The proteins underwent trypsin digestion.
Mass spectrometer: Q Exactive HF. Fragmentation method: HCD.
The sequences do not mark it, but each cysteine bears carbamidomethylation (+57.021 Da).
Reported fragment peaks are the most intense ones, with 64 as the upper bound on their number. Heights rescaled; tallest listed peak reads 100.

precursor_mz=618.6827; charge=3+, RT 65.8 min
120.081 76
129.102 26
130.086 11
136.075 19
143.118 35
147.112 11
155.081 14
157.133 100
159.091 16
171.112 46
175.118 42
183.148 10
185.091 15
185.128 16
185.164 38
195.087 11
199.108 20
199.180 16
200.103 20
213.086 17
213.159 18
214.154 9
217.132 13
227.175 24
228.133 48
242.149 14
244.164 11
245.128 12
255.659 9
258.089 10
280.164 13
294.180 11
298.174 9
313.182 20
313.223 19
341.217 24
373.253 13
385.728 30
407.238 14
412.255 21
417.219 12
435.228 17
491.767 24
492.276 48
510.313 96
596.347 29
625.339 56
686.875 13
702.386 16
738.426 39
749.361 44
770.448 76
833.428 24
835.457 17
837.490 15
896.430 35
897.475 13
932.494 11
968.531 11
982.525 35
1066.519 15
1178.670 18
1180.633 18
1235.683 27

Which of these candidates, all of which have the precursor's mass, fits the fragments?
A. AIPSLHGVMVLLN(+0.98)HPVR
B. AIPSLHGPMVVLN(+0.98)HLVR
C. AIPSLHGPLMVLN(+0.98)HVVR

C, which is AIPSLHGPLMVLN(+0.98)HVVR. b and y ions matched to peaks: 6 for A, 6 for B and 13 for C.

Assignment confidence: 0.99
Fragment annotation:
ion	m/z
a2	157.133
y1	175.118
b2	185.128
y4(2+)	255.659
int(IPS-18)	280.164
int(IPS)	298.174
y3	373.253
y4	510.313
y5	625.339
y12(2+)	686.875
y6	738.426
y15(2+)	835.457
y7	837.490
y8	968.531
y10	1178.670
y11	1235.683